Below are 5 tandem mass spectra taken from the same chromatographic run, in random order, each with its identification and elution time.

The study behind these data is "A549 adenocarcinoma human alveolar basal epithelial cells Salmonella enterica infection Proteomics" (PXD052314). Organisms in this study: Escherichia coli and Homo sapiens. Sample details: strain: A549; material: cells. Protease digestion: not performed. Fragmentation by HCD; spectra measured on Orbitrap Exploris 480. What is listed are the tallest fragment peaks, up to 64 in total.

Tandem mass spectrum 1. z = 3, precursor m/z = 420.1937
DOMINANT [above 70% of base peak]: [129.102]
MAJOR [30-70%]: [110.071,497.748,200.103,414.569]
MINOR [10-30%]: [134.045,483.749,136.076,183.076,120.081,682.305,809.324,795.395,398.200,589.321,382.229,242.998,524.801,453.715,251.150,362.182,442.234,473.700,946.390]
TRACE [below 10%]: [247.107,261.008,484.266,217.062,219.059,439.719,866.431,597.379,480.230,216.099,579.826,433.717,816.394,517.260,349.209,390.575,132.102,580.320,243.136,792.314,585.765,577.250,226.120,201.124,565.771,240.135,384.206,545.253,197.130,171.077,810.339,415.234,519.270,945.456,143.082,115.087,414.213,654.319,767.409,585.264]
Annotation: 110.07 is immonium H, 497.75 is b8^2, 200.10 is b2, 134.05 is y1, 183.08 is b2-17, 809.32 is y6, 473.70 is y7^2, 946.39 is y7, 866.43 is b7, 433.72 is b7^2, 585.77 is y9-18^2 isotope, 545.25 is internal MREQ, 585.26 is y9-18^2
Matches: {"AQIHMREQMD": 0.99}
Elution time: 24.3 minutes

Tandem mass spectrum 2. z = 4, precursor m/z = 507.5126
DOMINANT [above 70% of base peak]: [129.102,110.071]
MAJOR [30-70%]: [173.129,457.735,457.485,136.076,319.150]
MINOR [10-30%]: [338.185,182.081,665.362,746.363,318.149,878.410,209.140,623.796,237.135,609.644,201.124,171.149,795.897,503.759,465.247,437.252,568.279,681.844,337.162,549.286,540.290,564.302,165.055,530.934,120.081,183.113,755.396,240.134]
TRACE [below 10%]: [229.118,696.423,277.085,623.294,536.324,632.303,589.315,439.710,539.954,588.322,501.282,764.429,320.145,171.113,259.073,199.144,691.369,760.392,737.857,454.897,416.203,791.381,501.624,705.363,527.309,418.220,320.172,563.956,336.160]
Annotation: 110.07 is immonium H, 173.13 is a2, 457.74 is y16^4 isotope, 457.49 is y16^4, 136.08 is immonium Y, 338.19 is b3, 182.08 is y1, 665.36 is b6, 746.36 is y13^2, 878.41 is y8, 209.14 is internal HV-28, 623.80 is y11-17^2, 237.14 is internal HV, 609.64 is y16^3, 201.12 is b2, 171.15 is internal VV-28, 795.90 is y14^2, 503.76 is y9^2, 465.25 is internal HVVE, 437.25 is b4, 568.28 is y10^2, 681.84 is y12^2, 530.93 is y14^3, 183.11 is b2-18, 229.12 is internal VE, 536.32 is b5, 632.30 is y11^2, 439.71 is y8^2, 764.43 is b7, 199.14 is internal VV, 760.39 is b14-17^2, 737.86 is y13-17^2, 454.90 is y12^3, 791.38 is y7, 320.17 is b3-18, 563.96 is y15^3
Matches: {"SIHVVEVQEKSSGRTAHY": 0.99}
Elution time: 27.8 minutes

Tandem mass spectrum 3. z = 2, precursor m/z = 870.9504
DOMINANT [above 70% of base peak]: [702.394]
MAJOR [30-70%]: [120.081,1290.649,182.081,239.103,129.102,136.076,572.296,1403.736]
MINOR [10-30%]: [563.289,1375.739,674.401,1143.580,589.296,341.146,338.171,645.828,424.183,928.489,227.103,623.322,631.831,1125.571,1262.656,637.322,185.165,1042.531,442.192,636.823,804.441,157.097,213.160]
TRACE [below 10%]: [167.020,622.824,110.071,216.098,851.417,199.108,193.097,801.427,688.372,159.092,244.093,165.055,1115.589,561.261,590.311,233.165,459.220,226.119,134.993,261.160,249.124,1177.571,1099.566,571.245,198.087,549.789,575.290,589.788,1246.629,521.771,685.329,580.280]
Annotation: 702.39 is b6, 120.08 is immonium F, 1290.65 is b11, 182.08 is y1, 239.10 is y2, 129.10 is internal VG-28, 136.08 is immonium Y, 572.30 is b10^2, 1403.74 is b12, 563.29 is b10-18^2, 1375.74 is a12, 674.40 is a6, 1143.58 is b10, 341.15 is internal PEN, 338.17 is y3, 645.83 is b11^2, 928.49 is b8, 227.10 is internal PE, 1125.57 is b10-18, 1262.66 is a11, 637.32 is b11-18^2 isotope, 185.17 is internal IV-28, 1042.53 is b9, 442.19 is internal PENT, 636.82 is b11-18^2, 157.10 is internal VG, 213.16 is internal IV, 216.10 is internal NT, 199.11 is internal PE-28, 244.09 is internal EN, 1115.59 is a10, 233.17 is internal FI-28, 261.16 is internal FI, 249.12 is internal TF, 198.09 is internal NT-18, 521.77 is b9^2
Matches: {"FRDGLLPENTFIVGY": 0.99}
Elution time: 81.9 minutes

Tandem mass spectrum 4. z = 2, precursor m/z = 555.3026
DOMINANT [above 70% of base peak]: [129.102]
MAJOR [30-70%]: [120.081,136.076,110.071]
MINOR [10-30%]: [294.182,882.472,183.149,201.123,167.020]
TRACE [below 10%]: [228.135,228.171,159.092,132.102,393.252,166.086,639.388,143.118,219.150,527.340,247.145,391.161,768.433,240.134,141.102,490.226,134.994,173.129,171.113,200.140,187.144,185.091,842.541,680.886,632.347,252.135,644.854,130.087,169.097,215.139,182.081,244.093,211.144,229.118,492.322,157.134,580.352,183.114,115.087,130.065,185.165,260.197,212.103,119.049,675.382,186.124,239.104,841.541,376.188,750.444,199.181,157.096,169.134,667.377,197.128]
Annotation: 120.08 is immonium F, 294.18 is y2, 882.47 is y7, 228.14 is b3, 393.25 is y3, 166.09 is y1, 639.39 is y5, 391.16 is internal NEF, 768.43 is y6, 200.14 is a3, 492.32 is y4, 376.19 is internal EFV
Matches: {"GGLNEFVVKF": 0.99}
Elution time: 72.5 minutes

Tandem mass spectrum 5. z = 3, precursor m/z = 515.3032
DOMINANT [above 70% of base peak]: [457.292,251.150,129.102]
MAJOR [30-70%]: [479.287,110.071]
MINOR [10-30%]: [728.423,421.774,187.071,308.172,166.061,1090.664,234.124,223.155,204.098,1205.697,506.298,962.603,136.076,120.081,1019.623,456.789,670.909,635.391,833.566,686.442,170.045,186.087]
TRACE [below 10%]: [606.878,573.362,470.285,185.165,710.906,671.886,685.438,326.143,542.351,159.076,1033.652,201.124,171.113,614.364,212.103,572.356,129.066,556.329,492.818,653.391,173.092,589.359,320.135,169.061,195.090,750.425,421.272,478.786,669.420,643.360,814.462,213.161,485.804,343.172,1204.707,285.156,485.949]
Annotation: 251.15 is b2, 110.07 is immonium H, 187.07 is y2-17, 308.17 is b3, 223.16 is a2, 204.10 is y2, 670.91 is b13^2, 635.39 is b12^2, 186.09 is y2-18, 606.88 is b11^2, 542.35 is b10^2, 492.82 is b9^2
Matches: {"LHGPPKKILVEGANA": 0.99}
Elution time: 31.5 minutes